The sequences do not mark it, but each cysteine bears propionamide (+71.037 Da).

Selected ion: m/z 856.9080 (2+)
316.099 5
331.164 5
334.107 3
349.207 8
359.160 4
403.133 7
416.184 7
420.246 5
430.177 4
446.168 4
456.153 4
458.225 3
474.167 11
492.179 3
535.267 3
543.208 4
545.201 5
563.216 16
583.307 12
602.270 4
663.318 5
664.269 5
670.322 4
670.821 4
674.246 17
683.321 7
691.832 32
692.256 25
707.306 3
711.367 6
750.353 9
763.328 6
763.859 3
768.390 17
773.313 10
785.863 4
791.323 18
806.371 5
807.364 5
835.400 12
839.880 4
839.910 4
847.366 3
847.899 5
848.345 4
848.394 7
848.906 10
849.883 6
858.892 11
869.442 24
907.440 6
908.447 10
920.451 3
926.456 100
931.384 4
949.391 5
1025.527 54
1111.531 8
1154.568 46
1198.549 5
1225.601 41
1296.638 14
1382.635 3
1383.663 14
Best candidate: VSGSPSSGFR(+0.98)SQSWSR
Est. probability: 90%
Modified residues: citrullination on R10
Formula: C72H109N23O26
Error: +5.9 ppm
Explained intensity: 16%
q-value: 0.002
Protein match: Neurofilament medium polypeptide (NEFM, P07197)
Stretches of unproven order: G3-S4, P5-S6, G8-F9, S13-R16
Explained peaks:
331.164  b4
535.267  y4
602.270  b7
663.318  y5
683.321  y12-NH3^2
691.832  y12^2
750.353  y6
763.859  y14^2
806.371  b9
807.364  y15^2
847.899  parent-H2O^2
848.394  parent-NH3^2
907.440  y7
1111.531  y9
1198.549  y10
1382.635  y12

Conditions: Source species: Homo sapiens. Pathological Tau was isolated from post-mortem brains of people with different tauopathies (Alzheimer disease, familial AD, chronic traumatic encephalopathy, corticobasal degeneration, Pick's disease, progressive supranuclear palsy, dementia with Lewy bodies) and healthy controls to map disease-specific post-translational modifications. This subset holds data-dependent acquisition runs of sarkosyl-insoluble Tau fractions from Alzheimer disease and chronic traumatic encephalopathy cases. Sample details: material: cerebral cortex; clinical group: Alzheimer disease; extract: sarkosyl-insoluble fraction. The digesting enzyme was trypsin. These spectra were measured on timsTOF Pro.